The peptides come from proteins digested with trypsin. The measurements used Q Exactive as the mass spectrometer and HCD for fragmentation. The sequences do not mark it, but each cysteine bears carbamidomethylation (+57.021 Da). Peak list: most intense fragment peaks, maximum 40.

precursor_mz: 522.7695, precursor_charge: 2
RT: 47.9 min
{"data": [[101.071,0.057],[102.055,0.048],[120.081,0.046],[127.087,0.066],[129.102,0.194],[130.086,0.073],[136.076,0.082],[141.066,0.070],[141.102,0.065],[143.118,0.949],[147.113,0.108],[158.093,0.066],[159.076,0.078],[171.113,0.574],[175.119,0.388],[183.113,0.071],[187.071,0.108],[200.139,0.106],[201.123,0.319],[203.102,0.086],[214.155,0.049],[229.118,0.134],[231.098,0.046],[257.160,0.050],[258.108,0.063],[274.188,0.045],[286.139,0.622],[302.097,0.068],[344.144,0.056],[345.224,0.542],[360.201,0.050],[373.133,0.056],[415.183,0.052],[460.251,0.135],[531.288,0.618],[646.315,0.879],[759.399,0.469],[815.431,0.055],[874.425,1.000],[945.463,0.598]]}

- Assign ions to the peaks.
  143.12 → a2
158.09 → y1-NH3
159.08 → int. AD-CO
171.11 → b2
175.12 → y1
187.07 → int. AD
201.12 → int. DL-CO
229.12 → int. DL
257.16 → y2-NH3
258.11 → int. ADA
274.19 → y2
286.14 → b3
302.10 → int. DAD
344.14 → int. DLD
345.22 → y3
373.13 → int. DADA
415.18 → int. ADLD
460.25 → y4
531.29 → y5
646.32 → y6
759.40 → y7
874.43 → y8
945.46 → y9

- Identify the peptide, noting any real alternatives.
  VADLDADAVR (95%)

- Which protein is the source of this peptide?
  ATP synthase F1 complex delta/epsilon subunit N-terminal domain-containing protein (D9Q98_005613, A0A9D4TN12), residues 158 to 167; it is shared, with other genes numbering 1.